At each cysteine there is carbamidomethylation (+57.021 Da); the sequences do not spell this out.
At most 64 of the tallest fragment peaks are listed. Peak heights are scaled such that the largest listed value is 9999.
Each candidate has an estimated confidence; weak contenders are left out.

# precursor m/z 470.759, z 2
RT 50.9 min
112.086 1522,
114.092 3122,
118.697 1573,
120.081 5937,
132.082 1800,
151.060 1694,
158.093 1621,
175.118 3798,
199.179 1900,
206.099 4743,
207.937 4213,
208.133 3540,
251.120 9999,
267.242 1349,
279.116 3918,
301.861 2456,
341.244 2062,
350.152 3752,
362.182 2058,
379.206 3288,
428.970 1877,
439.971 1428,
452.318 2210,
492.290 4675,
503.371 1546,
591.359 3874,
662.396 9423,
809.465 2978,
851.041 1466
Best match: MFAVIFGR (very high, 99%)
Calculated mass: 939.5000 Da
Backbone bonds with an ion: 6 of 7
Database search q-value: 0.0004
Order taken from the database: F6-G7
Annotation:
R-NH3 immonium	112.09
F immonium	120.08
y1-NH3	158.09
y1	175.12
a2	251.12
b2	279.12
b3	350.15
y3-NH3	362.18
y3	379.21
y4	492.29
y5	591.36
y6	662.40
y7	809.47

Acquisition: Cleavage enzyme: trypsin. Instrument and fragmentation method: Q Exactive, HCD.